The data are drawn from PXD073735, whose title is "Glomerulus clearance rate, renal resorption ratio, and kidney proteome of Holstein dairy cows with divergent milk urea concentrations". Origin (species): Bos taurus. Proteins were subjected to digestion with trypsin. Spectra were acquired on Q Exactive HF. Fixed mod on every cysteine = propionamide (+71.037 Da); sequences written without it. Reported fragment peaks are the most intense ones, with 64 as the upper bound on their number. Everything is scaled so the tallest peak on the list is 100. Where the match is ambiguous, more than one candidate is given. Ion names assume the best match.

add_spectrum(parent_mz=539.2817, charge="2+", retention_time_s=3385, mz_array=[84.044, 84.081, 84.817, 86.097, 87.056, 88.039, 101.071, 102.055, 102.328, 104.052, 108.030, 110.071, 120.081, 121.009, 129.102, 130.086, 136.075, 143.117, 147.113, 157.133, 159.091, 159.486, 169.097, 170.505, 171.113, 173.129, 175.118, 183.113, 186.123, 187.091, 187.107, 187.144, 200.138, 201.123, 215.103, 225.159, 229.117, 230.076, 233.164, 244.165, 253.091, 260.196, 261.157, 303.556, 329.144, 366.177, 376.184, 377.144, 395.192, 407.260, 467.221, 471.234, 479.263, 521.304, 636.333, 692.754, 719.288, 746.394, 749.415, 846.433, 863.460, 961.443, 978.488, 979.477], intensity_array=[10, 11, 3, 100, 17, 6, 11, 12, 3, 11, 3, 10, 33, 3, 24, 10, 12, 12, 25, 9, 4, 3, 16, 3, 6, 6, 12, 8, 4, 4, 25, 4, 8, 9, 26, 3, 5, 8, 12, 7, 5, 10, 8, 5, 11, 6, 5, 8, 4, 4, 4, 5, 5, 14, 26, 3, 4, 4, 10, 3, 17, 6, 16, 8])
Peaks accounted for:
m/z 84.081: imm. K-NH3
m/z 86.097: imm. L/I
m/z 87.056: imm. N
m/z 88.039: imm. D
m/z 120.081: imm. F
m/z 129.102: y1-H2O+
m/z 130.086: y1-NH3+
m/z 147.113: y1+
m/z 187.107: a2+
m/z 201.123: internal ID-CO
m/z 215.103: b2+
m/z 229.117: internal ID
m/z 230.076: internal DN
m/z 260.196: y2+
m/z 261.157: y4++
m/z 329.144: b3+
m/z 377.144: internal DNF
m/z 407.260: y3+
m/z 521.304: y4+
m/z 636.333: y5+
m/z 749.415: y6+
m/z 846.433: y7-NH3+
m/z 863.460: y7+
m/z 978.488: y8+
Leading candidate: VDNIDNFLK
Estimated confidence: confident
Bond coverage: 8 of 8 | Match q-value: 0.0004 | Protein: Sodium/potassium-transporting ATPase subunit beta (ATP1B1, G3MWR4) | Location: 102-110 | Protein's organism: Bos taurus | Observed mass: 1076.549 Da | Cleavage: one end was not made by the enzyme | Order not fixed by the main ion series: none